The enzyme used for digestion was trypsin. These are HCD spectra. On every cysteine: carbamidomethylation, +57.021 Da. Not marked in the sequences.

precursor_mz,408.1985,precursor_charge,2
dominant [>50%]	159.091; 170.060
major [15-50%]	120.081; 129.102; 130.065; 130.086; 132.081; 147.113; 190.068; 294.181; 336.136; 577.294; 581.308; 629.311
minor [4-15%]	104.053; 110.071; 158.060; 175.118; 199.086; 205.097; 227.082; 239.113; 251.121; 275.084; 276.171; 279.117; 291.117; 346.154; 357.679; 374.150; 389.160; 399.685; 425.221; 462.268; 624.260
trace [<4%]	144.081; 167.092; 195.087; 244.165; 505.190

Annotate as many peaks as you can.
  147.113 y1
  294.181 y2
  425.221 y3
  629.311 y5
  129.102 y1-H2O
  130.086 y1-NH3
  276.171 y2-H2O
  399.685 precursor-NH3²⁺
  336.136 int. GFM
  104.053 immonium M
  120.081 immonium F
  159.091 immonium W

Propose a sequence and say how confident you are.
WGFMFK (98%)

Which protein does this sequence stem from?
Dynein axonemal heavy chain 17 (DNAH17, Q9UFH2), residues 1080 to 1085.

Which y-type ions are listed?
y1, y2, y3 and y5.

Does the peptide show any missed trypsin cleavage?
No missed cleavages.

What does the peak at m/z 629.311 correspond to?
The peak at m/z 629.311 belongs to y5, i.e. the last 5 residues (GFMFK), charge 1+.